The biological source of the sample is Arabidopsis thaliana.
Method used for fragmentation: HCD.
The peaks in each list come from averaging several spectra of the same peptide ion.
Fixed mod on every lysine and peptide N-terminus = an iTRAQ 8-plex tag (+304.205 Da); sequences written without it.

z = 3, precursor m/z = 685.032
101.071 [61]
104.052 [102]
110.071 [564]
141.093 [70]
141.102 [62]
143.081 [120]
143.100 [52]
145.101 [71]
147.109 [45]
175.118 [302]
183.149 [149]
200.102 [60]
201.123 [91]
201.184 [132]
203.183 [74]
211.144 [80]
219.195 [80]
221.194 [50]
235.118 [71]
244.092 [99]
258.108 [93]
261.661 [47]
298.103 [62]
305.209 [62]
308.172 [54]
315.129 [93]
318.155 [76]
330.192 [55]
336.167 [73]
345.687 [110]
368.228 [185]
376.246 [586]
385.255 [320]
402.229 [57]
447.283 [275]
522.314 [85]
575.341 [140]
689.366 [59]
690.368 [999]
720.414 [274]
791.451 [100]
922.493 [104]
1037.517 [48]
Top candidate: AAQDIAAADMAPTHPIR (prob. 0.99)
Mods: only the fixed ones | Elemental formula: C81[13C]7H145N26[15N]O27S | Monoisotopic mass: 2052.0729 Da | Intensity explained: 82% | Protein match: 14-3-3-like protein G-BOX factor 14 lambda (GRF6, P48349) | Residues: 160-176
Assigned peaks:
101.071 [61] <imm(Q)>
104.052 [102] <imm(M)>
110.071 [564] <imm(H)>
141.093 [70] <?>
141.102 [62] <?>
143.081 [120] <int. AA>
143.100 [52] <?>
145.101 [71] <?>
147.109 [45] <?>
175.118 [302] <y1+>
183.149 [149] <int. PI-CO>
200.102 [60] <int. AQ>
201.123 [91] <?>
201.184 [132] <?>
203.183 [74] <?>
211.144 [80] <int. PI>
219.195 [80] <?>
221.194 [50] <?>
235.118 [71] <int. HP>
244.092 [99] <int. QD>
258.108 [93] <int. AAD>
261.661 [47] <y4++>
298.103 [62] <?>
305.209 [62] <tag ion>
308.172 [54] <?>
315.129 [93] <int. AQD>
318.155 [76] <int. PTH-H2O>
330.192 [55] <?>
336.167 [73] <int. PTH>
345.687 [110] <?>
368.228 [185] <y3-NH3+>
376.246 [586] <b1+>
385.255 [320] <y3+>
402.229 [57] <?>
447.283 [275] <b2+>
522.314 [85] <y4+>
575.341 [140] <b3+>
689.366 [59] <?>
690.368 [999] <b4+>
720.414 [274] <y6+>
791.451 [100] <y7+>
922.493 [104] <y8+>
1037.517 [48] <y9+>